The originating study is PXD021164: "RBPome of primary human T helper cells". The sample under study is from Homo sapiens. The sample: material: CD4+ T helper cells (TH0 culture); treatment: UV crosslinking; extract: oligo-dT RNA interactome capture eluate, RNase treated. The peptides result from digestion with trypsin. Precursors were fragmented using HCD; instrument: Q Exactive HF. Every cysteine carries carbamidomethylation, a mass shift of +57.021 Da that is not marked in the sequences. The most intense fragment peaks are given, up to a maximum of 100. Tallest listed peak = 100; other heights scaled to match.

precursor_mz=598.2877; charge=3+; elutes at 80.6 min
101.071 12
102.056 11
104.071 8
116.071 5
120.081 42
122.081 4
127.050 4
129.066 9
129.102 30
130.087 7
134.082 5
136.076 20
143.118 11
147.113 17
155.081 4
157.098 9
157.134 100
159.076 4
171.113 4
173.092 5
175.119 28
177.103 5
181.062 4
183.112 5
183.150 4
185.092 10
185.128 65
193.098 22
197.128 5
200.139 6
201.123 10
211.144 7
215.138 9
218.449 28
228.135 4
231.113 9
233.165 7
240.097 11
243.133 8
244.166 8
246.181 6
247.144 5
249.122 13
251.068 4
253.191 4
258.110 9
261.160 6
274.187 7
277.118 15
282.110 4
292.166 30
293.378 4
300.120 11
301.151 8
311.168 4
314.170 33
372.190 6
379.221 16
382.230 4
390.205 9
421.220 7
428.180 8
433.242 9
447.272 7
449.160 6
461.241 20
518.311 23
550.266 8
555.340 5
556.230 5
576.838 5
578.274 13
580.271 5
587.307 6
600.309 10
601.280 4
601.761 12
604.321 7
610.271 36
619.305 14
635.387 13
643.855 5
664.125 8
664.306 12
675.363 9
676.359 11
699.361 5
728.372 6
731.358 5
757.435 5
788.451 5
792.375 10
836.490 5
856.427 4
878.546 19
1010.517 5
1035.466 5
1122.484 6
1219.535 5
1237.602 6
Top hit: ALEFIPSDQQNEM(ox)VR [99%]
Calculated mass: 1791.8461 Da
Precursor error: -2.7 ppm
Share of listed intensity explained: 44%
Bond coverage: 12 of 14
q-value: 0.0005
From protein: Pumilio homolog 1 (PUM1, Q14671)
Location: 941-955
Taxon: Homo sapiens
Neutral mass: 1791.841 Da
Stretches of unproven order: A1-L2, D8-Q9
Ion assignments:
101.071	immonium Q
102.056	immonium E
120.081	immonium F
157.134	a2
175.119	y1
185.128	b2
274.187	y2
282.110	int(PSD-H2O)
300.120	int(PSD)
314.170	b3
372.190	int(LEF-H2O)
390.205	int(LEF)
421.220	y3
428.180	int(PSDQ)
433.242	a4
461.241	b4
550.266	y4
578.274	y10-CH4SO²⁺
600.309	y5-CH4SO
601.761	y10-NH3²⁺
610.271	y10²⁺
664.306	y5
728.372	y6-CH4SO
792.375	y6
856.427	y7-CH4SO
1035.466	y8
1122.484	y9
1219.535	y10